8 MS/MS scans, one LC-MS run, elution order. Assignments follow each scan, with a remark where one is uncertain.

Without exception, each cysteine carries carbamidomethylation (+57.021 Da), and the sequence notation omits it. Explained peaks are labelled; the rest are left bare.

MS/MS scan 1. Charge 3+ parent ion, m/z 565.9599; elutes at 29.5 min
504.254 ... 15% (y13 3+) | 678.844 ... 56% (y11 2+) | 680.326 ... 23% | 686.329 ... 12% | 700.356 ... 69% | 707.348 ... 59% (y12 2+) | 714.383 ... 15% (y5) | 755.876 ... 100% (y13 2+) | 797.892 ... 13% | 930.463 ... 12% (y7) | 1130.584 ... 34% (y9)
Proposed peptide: GKPGPESLTDKYFEK (confidence 90%)
Neutral mass: 1694.858 Da

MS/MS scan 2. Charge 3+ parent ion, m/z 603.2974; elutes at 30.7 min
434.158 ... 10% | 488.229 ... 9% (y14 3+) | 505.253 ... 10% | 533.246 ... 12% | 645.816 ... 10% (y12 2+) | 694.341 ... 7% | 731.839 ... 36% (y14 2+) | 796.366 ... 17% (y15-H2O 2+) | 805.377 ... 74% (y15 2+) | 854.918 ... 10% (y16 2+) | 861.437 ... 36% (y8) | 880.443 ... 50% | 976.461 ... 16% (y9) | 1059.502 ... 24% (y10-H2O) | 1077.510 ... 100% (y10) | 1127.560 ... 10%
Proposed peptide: VVFGDNVTDGGKDDLEK (confidence 90%)
Neutral mass: 1806.870 Da

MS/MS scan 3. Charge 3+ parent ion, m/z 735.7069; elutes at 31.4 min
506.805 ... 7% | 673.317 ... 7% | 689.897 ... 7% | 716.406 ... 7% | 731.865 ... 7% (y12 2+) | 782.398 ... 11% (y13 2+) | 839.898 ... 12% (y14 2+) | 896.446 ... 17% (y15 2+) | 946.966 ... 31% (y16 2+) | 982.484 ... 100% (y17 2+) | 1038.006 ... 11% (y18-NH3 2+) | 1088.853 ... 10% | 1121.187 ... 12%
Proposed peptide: LQATLDTVQSTEEVREETR (confidence 90%)
Neutral mass: 2204.099 Da

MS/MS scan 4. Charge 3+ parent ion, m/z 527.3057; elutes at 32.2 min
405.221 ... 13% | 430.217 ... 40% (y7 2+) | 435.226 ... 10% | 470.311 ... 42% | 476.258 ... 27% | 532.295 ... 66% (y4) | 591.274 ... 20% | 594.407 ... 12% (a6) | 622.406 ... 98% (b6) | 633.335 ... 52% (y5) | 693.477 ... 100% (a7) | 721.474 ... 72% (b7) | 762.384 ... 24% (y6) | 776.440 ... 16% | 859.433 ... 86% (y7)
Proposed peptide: VRPVLGVPETPYPR (confidence 90%)
Neutral mass: 1578.895 Da

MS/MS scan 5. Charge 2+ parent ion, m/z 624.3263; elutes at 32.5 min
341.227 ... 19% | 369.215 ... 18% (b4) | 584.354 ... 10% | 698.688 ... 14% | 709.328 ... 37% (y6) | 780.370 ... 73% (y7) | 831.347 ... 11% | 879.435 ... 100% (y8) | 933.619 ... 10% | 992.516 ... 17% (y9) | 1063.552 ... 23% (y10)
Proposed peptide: SPALVAFQSGDR (confidence 90%)
Neutral mass: 1246.638 Da

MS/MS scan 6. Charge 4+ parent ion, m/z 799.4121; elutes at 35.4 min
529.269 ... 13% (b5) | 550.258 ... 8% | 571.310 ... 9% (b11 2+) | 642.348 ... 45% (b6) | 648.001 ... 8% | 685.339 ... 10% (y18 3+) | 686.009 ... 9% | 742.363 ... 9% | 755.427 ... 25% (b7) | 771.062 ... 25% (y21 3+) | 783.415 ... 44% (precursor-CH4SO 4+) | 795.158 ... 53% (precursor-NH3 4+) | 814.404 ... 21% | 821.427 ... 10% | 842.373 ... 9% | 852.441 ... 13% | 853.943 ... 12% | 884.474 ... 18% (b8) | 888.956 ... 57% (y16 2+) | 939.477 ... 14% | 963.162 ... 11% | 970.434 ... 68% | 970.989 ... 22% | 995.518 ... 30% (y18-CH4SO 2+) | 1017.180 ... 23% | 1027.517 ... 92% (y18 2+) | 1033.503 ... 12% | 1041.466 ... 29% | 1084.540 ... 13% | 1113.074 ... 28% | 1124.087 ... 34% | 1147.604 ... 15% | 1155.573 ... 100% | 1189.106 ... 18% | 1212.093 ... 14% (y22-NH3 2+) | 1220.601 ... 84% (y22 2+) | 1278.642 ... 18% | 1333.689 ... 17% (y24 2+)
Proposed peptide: KAEEALIESGLNYAIVRPGGM[Oxidation]ERPTDAYK (confidence 60%)
Neutral mass: 3193.619 Da

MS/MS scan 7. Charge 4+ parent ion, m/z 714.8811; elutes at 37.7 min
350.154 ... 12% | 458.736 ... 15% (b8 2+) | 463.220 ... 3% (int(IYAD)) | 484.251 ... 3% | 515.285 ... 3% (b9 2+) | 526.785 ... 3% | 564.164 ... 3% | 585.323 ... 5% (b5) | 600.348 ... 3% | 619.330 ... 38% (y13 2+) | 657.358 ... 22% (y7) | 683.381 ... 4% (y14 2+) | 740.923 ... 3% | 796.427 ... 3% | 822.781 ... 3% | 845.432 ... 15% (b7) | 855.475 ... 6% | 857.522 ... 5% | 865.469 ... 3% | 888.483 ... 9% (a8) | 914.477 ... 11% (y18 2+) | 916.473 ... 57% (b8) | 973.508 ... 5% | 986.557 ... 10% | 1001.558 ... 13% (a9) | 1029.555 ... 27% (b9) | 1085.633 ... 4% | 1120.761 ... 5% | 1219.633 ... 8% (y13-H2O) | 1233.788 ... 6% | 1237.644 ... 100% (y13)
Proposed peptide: MRPLSPYAIYADLKPPTSPTPASTGPK (confidence 90%)
Neutral mass: 2855.495 Da

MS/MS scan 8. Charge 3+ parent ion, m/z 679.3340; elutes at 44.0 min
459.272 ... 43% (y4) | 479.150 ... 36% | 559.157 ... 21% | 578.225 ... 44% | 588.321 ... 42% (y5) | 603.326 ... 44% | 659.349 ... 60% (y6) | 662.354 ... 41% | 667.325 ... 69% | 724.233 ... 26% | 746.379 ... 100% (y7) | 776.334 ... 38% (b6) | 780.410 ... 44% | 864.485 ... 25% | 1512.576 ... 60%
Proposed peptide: M[Oxidation]ALWEEISSNLSAEGINR (confidence 90%)
Neutral mass: 2034.980 Da

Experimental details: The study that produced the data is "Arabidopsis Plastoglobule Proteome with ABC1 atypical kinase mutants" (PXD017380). Taxon: Arabidopsis thaliana. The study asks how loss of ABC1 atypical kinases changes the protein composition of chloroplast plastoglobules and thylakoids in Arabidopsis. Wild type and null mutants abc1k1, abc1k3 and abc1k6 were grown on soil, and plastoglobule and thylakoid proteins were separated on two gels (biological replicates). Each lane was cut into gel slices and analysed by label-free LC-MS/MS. Recorded for this sample: strain: Col-0; time: 2.5 weeks growth; medium: soil, 16 hour photoperiod. Digest: trypsin. Mass spectrometer used: Q Exactive.